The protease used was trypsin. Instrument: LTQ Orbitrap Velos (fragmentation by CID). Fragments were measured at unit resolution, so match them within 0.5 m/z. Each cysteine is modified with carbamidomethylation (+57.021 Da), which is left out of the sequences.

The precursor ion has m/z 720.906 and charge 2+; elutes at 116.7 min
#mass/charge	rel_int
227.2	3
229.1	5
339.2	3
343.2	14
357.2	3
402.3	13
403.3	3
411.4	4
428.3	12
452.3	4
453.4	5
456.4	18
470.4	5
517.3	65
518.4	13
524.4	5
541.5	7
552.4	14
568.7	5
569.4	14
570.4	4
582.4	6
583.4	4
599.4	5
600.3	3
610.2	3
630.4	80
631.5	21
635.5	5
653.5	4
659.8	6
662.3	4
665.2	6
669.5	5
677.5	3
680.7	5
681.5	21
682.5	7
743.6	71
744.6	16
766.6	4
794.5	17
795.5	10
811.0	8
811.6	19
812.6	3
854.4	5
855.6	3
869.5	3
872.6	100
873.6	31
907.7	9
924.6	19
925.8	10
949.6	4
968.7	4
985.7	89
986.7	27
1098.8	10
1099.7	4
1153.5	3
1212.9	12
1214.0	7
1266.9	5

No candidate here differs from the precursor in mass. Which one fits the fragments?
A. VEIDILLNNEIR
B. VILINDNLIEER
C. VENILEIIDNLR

Selected: C, VENILEIIDNLR. Matches (b and y ions) = 6 for A, 2 for B and 16 for C.

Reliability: secure, 99%
Fragment annotation:
402.3,y3
517.3,y4
630.4,y5
743.6,y6
872.6,y7
985.7,y8
1098.8,y9
1212.9,y10
229.1,b2
343.2,b3
456.4,b4
569.4,b5
811.6,b7
924.6,b8
1266.9,b11
552.4,b5-NH3
681.5,b6-NH3
794.5,b7-NH3
428.3,a4
541.5,a5
403.3,y3 13C
518.4,y4 13C
570.4,b5 13C
631.5,y5 13C
682.5,b6-NH3 13C
744.6,y6 13C
795.5,b7-NH3 13C
812.6,b7 13C
873.6,y7 13C
925.8,b8 13C
986.7,y8 13C
1099.7,y9 13C
1214.0,y10 13C